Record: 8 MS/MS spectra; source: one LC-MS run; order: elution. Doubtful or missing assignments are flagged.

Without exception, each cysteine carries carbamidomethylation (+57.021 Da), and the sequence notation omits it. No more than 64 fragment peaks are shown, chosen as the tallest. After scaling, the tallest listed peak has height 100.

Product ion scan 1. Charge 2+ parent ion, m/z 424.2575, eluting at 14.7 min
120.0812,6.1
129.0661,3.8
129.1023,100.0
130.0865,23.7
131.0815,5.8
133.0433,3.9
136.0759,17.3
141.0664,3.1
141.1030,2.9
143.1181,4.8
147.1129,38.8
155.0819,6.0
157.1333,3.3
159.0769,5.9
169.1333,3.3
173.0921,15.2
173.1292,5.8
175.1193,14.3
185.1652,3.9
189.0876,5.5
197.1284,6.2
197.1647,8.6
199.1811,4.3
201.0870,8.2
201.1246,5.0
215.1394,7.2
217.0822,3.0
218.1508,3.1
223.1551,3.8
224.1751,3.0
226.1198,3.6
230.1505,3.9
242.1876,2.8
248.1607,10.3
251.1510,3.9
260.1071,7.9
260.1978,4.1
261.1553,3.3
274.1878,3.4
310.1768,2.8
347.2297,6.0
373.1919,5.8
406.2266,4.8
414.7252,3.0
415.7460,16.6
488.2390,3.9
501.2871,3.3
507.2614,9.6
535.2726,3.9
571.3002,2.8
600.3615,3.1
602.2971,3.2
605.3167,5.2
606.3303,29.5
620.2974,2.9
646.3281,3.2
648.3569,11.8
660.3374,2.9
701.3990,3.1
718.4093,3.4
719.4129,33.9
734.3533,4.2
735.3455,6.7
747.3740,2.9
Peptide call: KLVCVTK 90%
Peak assignments: y1-H2O at 129.1023, y1-NH3 at 130.0865, Imm-C(cam) at 133.0433, y1 at 147.1129, b2-H2O at 224.1751, y2-H2O at 230.1505, b2 at 242.1876, y2 at 248.1607, b4++ at 251.1510, y3 at 347.2297, internal-LVC at 373.1919, prec-NH3++ at 415.7460, b4 at 501.2871, y4 at 507.2614, b5 at 600.3615, y5 at 606.3303, b6 at 701.3990, y6 at 719.4129

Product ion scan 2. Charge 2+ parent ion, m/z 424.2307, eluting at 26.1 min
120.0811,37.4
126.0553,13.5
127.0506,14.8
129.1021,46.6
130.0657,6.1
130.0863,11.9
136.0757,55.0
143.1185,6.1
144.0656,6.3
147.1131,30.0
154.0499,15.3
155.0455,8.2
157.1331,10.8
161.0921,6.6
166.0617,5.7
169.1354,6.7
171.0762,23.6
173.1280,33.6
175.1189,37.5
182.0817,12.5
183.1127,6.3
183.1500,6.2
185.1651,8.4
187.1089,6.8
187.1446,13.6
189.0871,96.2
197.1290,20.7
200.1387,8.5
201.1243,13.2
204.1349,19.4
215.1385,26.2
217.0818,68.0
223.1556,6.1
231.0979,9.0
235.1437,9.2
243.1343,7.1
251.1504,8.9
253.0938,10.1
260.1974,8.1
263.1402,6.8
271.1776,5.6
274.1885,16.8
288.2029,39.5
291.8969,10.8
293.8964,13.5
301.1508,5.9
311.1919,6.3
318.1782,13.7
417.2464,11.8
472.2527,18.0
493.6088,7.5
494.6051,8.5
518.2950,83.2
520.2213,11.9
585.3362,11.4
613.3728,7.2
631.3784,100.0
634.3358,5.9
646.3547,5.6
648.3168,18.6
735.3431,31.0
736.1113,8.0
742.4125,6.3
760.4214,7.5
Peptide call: SEITELR 95%
Peak assignments: y1 at 175.1189, a2 at 189.0871, b2 at 217.0818, y2-NH3 at 271.1776, y2 at 288.2029, y3 at 417.2464, y4 at 518.2950, y5-H2O at 613.3728, y5 at 631.3784, y6-H2O at 742.4125, y6 at 760.4214

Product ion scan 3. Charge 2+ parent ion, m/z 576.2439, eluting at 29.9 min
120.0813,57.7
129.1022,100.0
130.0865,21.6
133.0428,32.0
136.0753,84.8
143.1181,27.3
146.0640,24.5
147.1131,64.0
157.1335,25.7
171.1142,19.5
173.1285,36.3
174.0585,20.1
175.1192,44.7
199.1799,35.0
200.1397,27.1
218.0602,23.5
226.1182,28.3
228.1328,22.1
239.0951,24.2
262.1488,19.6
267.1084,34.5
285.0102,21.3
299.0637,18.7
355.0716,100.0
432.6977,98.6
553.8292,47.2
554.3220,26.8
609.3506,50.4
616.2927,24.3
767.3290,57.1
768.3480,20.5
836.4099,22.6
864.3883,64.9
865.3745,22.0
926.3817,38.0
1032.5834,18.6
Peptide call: no peptide assigned

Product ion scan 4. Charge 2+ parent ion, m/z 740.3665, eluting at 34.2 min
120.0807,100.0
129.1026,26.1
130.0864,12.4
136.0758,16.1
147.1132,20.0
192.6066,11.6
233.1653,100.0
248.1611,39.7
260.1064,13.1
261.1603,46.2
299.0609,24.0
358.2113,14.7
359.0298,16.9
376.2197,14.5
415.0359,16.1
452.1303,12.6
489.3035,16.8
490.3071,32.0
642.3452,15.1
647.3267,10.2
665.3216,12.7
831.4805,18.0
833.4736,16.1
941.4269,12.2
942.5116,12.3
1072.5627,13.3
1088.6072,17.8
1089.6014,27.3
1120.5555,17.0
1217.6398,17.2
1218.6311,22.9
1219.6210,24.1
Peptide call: unknown

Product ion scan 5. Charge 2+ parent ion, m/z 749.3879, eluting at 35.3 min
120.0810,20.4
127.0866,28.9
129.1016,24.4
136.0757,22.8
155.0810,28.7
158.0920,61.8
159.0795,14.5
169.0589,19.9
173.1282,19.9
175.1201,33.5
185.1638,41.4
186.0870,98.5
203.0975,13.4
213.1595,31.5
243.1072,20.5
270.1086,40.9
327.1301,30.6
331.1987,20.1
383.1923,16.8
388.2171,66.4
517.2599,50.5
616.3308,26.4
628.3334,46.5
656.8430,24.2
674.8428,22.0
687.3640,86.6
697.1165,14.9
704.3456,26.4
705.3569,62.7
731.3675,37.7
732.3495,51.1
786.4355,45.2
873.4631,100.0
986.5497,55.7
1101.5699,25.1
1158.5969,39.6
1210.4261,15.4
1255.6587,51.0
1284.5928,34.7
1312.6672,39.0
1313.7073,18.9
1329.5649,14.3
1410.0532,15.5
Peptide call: NAGPGDLSVAVEGPSK 99%
Peak assignments: internal-GP-CO at 127.0866, y1-H2O at 129.1016, internal-GP at 155.0810, a2 at 158.0920, b2-NH3 at 169.0589, b2 at 186.0870, b3 at 243.1072, internal-PGD at 270.1086, internal-GPGD at 327.1301, y3 at 331.1987, internal-PGDL at 383.1923, y4 at 388.2171, y5 at 517.2599, y6 at 616.3308, y13++ at 628.3334, y14++ at 656.8430, y7 at 687.3640, y8 at 786.4355, y9 at 873.4631, y10 at 986.5497, y11 at 1101.5699, y12 at 1158.5969, y13 at 1255.6587, y14 at 1312.6672

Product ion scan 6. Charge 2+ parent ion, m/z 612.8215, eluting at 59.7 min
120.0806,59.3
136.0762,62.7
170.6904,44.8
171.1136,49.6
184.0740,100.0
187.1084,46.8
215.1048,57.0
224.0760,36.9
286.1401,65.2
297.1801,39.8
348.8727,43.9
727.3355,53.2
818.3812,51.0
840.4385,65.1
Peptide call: IGDVHGGSANGLK 75%
Peak assignments: b2 at 171.1136, b3 at 286.1401, y9 at 840.4385

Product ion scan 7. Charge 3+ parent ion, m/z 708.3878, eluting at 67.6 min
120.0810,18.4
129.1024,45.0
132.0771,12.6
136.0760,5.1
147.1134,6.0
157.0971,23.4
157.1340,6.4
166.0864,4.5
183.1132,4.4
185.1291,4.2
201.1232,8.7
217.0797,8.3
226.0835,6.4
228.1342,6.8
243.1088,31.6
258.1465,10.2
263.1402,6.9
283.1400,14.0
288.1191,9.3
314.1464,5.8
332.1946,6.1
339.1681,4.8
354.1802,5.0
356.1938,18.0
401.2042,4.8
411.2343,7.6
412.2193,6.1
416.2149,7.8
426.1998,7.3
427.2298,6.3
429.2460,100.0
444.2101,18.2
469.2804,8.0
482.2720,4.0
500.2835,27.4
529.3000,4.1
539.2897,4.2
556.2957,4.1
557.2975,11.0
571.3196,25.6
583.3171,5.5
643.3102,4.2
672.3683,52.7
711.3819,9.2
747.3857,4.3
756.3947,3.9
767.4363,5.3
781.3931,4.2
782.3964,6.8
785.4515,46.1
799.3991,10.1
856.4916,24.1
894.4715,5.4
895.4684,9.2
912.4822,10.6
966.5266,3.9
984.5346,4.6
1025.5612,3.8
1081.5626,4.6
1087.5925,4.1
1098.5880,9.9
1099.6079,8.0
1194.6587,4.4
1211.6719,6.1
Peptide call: GVTDAINQLLNQALTAAPGQK 99%
Peak assignments: a2 at 129.1024, y1 at 147.1134, b2 at 157.0971, internal-AI-CO at 157.1340, internal-VT-H2O at 183.1132, internal-AI at 185.1291, internal-VT at 201.1232, internal-IN at 228.1342, internal-NQ at 243.1088, b3 at 258.1465, internal-PGQ at 283.1400, internal-TDA at 288.1191, internal-NQA at 314.1464, y3 at 332.1946, internal-APGQ at 354.1802, internal-INQ at 356.1938, internal-TDAI at 401.2042, y4-H2O at 411.2343, y4-NH3 at 412.2193, a5 at 416.2149, b5-H2O at 426.1998, internal-AINQ at 427.2298, y4 at 429.2460, b5 at 444.2101, internal-INQL at 469.2804, y5 at 500.2835, a6 at 529.3000, b6-H2O at 539.2897, b6 at 557.2975, y6 at 571.3196, y7 at 672.3683, y8-H2O at 767.4363, b8-H2O at 781.3931, y8 at 785.4515, b8 at 799.3991, y9 at 856.4916, b9-H2O at 894.4715, b9-NH3 at 895.4684, b9 at 912.4822, y10-H2O at 966.5266, y10 at 984.5346, b10 at 1025.5612, y11-NH3 at 1081.5626, y11 at 1098.5880, y12-NH3 at 1194.6587, y12 at 1211.6719

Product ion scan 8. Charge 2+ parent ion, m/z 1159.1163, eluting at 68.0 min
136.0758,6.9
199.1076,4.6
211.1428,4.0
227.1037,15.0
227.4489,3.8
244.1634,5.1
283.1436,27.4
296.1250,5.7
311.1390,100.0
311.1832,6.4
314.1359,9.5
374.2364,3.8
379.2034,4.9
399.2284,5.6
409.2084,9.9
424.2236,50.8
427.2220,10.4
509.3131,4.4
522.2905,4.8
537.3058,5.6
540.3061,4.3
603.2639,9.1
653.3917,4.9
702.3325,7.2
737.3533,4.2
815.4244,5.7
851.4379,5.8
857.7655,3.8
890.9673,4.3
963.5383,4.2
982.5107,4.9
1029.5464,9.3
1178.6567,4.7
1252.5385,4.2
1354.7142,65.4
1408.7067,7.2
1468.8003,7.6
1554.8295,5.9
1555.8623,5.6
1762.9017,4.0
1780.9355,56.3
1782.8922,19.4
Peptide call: YFILPESLPLDTLLVDDEPK 99%
Peak assignments: Imm-Y at 136.0758, internal-PE-CO at 199.1076, internal-LP at 211.1428, internal-PE at 227.1037, y2 at 244.1634, a2 at 283.1436, internal-PES-H2O at 296.1250, b2 at 311.1390, internal-PES at 314.1359, b3 at 424.2236, internal-LPES at 427.2220, a4 at 509.3131, b4 at 537.3058, internal-PLDTL at 540.3061, y5 at 603.2639, internal-PLDTLL at 653.3917, y6 at 702.3325, y7 at 815.4244, y16++ at 890.9673, y9 at 1029.5464, y12 at 1354.7142, y14 at 1554.8295, y16-H2O at 1762.9017, y16 at 1780.9355

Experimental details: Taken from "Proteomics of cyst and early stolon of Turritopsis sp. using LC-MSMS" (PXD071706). Proteomic comparison of mechanical injury-induced cysts and early stolons of the immortal jellyfish Turritopsis sp., focusing on extracellular signal sensing and translation initiation. Three biological replicates of each stage were analysed label-free. Sample details: organism: Turritopsis sp; material: early stolon; treatment: mechanical injury. Peptides were produced with trypsin as the protease. For these measurements the instrument was LTQ Orbitrap and fragmentation was done by HCD.